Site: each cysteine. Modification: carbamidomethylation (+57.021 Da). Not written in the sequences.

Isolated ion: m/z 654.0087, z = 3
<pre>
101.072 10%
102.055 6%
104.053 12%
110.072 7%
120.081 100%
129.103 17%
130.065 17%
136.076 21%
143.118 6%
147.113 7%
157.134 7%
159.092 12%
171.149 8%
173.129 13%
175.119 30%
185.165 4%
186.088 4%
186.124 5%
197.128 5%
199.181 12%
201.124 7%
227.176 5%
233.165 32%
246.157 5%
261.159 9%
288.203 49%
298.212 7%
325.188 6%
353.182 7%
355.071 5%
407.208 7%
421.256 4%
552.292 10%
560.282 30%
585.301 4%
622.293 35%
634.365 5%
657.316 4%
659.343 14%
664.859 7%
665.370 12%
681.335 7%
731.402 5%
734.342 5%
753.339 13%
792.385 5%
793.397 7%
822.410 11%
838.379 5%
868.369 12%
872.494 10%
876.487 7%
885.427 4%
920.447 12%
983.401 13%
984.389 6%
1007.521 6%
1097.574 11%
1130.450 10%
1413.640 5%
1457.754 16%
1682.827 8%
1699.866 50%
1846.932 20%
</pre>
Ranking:
- IFNQEEVIDALREDLR (probable, 90%)
Elemental formula: C85H138N24O29; Monoisotopic mass: 1959.0062 Da; Intensity explained: 42%; Backbone bonds with an ion: 7 of 15; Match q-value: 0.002; Order taken from the database: N3-Q4, E6-D9, A10-D14
Identified fragments:
y1 175.12
y2 288.20
y7 872.49
y11²⁺ 664.86
y12 1457.75
y14 1699.87
y15 1846.93
b2 261.16
y14-NH3 1682.83
a2 233.17
immonium Q 101.07
immonium E 102.06
immonium F 120.08

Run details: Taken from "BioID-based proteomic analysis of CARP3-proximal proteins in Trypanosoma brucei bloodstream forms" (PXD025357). The sample was taken from Trypanosoma brucei. Sample conditions: material: cells; time: bloodstream form. Proteins were digested with trypsin. The instrument used was Q Exactive. Processing: isotope clusters collapsed and converted to charge 1; other peaks left as measured.